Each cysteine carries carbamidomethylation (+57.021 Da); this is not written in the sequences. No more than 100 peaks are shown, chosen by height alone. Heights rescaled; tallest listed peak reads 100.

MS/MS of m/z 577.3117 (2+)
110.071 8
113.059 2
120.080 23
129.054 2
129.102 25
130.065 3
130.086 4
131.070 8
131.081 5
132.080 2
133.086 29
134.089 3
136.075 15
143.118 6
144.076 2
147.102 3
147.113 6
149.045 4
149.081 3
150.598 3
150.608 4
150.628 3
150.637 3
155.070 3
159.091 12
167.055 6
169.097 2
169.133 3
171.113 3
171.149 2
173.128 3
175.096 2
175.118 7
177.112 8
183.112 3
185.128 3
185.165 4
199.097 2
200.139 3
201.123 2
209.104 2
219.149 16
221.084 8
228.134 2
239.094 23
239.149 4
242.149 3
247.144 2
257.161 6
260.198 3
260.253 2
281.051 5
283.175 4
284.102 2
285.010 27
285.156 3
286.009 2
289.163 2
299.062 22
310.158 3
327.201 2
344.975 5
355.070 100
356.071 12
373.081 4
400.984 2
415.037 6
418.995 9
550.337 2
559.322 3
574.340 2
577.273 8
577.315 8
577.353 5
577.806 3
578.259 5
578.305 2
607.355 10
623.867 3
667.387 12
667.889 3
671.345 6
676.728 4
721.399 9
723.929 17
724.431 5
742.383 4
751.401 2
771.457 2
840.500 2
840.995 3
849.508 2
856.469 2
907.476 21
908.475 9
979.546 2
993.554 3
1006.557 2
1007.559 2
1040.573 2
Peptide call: FVWNGYVLR
Confidence: almost certain, 99%
Formula: C57H80N14O12
Precursor mass error: +0.7 ppm
Backbone bonds with an ion: 5 of 8
Protein match: Phosphatidylinositol-3-phosphatase SAC1 (Sac1, Q9W0I6)
Residues: 166-174
Taxon: Drosophila melanogaster
Neutral mass: 1152.609 Da
Residues whose order the peaks leave open: F1-V2, Y6-L8
Peak identities: 120.080 is F immonium, 136.075 is Y immonium, 159.091 is W immonium, 175.118 is y1, 219.149 is a2, 247.144 is b2, 550.337 is y4, 607.355 is y5, 721.399 is y6, 907.476 is y7, 908.475 is y7 isotope

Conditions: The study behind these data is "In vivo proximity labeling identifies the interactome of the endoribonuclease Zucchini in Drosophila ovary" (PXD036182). Species of origin: Drosophila melanogaster. Conditions of this sample: material: ovary; extract: streptavidin-enriched biotinylated peptides. Protein cleavage by trypsin. MS instrument: Orbitrap Eclipse | fragmentation: HCD.